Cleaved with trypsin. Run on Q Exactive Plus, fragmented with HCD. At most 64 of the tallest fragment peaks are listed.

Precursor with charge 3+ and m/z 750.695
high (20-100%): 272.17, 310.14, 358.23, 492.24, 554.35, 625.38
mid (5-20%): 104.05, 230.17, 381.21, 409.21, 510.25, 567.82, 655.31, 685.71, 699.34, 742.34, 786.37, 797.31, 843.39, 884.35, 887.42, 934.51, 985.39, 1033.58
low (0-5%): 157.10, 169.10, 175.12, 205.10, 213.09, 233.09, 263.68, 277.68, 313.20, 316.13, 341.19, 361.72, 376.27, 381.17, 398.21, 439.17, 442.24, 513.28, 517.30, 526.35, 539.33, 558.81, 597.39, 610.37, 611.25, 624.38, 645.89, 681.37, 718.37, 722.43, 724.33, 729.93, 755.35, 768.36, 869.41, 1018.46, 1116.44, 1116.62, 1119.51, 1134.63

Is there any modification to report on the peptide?
Yes. Modification list: a TMT 6/10/11-plex tag on the N-terminus and phosphorylation on S17.

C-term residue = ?
The residue is arginine (R).

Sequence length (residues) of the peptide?
It contains 19 residues.

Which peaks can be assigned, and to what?
175.12,y1 +R
272.17,y2 +P
439.17,y3 +S[Phospho]
611.25,y5 +AT
797.31,y7 +GE
884.35,y8 +S
985.39,y9 +T
1116.44,y10 +M
358.23,b1 +[TMT6plex]-Q
554.35,b3 +PV
625.38,b4 +A
722.43,b5 +P
934.51,b7 +PD
1033.58,b8 +V
1134.63,b9 +T
341.19,y3-H3PO4
442.24,y4-H3PO4
513.28,y5-H3PO4
699.34,y7-H3PO4
786.37,y8-H3PO4
887.42,y9-H3PO4
1018.46,y10-H3PO4
1119.51,y11-H3PO4
1116.62,b9-H2O
526.35,a3
597.39,a4
169.10,internal AP
205.10,internal TM-CO
213.09,internal PD
233.09,internal TM
310.14,internal PPD
381.17,internal APPD
409.21,internal PPDV
510.25,internal PPDVT
104.05,M immonium
230.17,tag ion

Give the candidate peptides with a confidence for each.
[TMT6plex]-QPVAPPDVTMTSGEATS[Phospho]PR (secure, 99%)